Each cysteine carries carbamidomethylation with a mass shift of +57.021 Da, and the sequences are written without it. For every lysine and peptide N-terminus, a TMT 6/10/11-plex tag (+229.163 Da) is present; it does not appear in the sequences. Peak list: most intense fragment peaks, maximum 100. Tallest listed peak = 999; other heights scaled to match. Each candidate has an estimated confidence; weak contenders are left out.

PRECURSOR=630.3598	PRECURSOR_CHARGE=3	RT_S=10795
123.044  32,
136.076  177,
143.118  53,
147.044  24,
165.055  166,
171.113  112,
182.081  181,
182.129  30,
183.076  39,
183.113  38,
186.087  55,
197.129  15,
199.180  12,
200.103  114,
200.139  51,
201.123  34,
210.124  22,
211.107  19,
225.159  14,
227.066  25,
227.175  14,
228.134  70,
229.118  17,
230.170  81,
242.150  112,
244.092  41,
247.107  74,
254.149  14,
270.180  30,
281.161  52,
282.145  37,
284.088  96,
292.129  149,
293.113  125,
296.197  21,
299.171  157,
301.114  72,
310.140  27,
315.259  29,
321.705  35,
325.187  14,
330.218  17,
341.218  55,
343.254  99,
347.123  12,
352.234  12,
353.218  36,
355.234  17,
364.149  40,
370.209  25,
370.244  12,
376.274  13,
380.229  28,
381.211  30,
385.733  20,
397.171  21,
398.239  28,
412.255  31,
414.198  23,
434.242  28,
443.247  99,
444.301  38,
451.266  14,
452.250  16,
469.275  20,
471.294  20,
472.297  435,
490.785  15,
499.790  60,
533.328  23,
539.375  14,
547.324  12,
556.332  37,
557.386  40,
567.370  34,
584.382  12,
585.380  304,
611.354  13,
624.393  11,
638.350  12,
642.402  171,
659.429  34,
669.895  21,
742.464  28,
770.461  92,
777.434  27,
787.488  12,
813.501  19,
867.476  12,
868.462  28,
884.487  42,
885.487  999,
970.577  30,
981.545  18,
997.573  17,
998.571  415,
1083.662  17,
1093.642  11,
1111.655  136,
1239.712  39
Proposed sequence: LEIGQDLIQVAVAQY
Posterior probability: 0.99
Modified residues: only the fixed ones
Calculated mass: 1888.0509 Da
Cleavages seen: 11 of 14
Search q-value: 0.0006
Protein: Collagen alpha-3(VI) chain (COL6A3, P12111)
Measured neutral mass: 1888.058 Da
Order taken from the database: V10-A13
Peak assignments: 136.076: Y immonium, 143.118: internal IG-CO, 171.113: internal IG, 182.081: y1, 186.087: internal GQ, 199.180: internal LI-CO, 200.103: internal AQ, 200.139: internal QV-CO, 201.123: internal DL-CO, 227.175: internal LI, 228.134: internal QV, 229.118: internal DL, 230.170: cleaved tag, 242.150: internal IQ, 244.092: internal QD, 270.180: internal VAV, 292.129: y2-H2O, 293.113: y2-NH3, 299.171: internal IGQ, 301.114: internal GQD, 310.140: y2, 315.259: a1, 341.218: internal IQV, 343.254: b1, 355.234: internal LIQ, 364.149: y3-NH3, 370.209: internal AVAQ, 398.239: internal QVAV, 412.255: internal IQVA, 414.198: internal IGQD, 444.301: a2, 472.297: b2, 557.386: a3, 567.370: b3-H2O, 585.380: b3, 624.393: b4-H2O, 642.402: b4, 742.464: a5, 770.461: b5, 867.476: b6-H2O, 868.462: b6-NH3, 885.487: b6, 970.577: a7, 981.545: b7-NH3, 998.571: b7, 1083.662: a8, 1093.642: b8-H2O, 1111.655: b8, 1239.712: b9

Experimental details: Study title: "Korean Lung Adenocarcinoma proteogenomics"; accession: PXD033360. The specimen is from Homo sapiens. Sample details: material: lung tissue; clinical group: never-smoker lung adenocarcinoma without EGFR or ALK alteration; extract: tryptic peptides, high-pH reversed-phase fraction, global proteome; fraction: 3. Enzymatic digestion was performed using trypsin. Setup: Q Exactive, HCD.